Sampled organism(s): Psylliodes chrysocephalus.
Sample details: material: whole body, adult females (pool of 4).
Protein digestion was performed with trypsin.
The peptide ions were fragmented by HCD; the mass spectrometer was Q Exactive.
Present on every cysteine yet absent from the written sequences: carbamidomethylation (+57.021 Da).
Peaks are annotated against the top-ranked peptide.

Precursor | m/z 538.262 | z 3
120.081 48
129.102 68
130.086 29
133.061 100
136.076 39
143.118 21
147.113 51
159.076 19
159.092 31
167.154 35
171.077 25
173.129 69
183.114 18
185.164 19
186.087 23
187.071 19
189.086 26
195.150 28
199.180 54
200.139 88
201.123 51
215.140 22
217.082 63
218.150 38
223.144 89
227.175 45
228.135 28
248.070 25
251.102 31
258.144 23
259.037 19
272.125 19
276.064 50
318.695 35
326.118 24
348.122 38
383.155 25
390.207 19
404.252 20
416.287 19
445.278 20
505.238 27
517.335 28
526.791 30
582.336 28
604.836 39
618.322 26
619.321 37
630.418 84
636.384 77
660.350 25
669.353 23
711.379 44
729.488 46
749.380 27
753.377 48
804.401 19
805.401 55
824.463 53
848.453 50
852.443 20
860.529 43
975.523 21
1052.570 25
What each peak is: 129.102 y1-18; 130.086 y1-17; 147.113 y1; 200.139 y2-18; 201.123 y2-17; 218.150 y2; 223.144 y4^2+; 248.070 a2; 272.125 GVD internal; 276.064 b2; 445.278 y4; 526.791 y9^2+; 582.336 y5; 604.836 y11^2+; 660.350 y12-18^2+; 669.353 y12^2+; 711.379 y6; 824.463 y7; 1052.570 y9
Candidates:
1. DCEGVDILEHVQAK (high, 99%)
Chemical formula: C67H109N19O25S | Calculated monoisotopic mass: 1611.7563 Da | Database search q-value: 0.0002 | Protein: furin (PSYICH_LOCUS4480, A0A9P0CJK9) | Position in protein: 468-481 | Precursor neutral mass: 1611.764 Da | Order not shown by the fragments: D1-C2, G4-V5, D6-I7, V11-Q12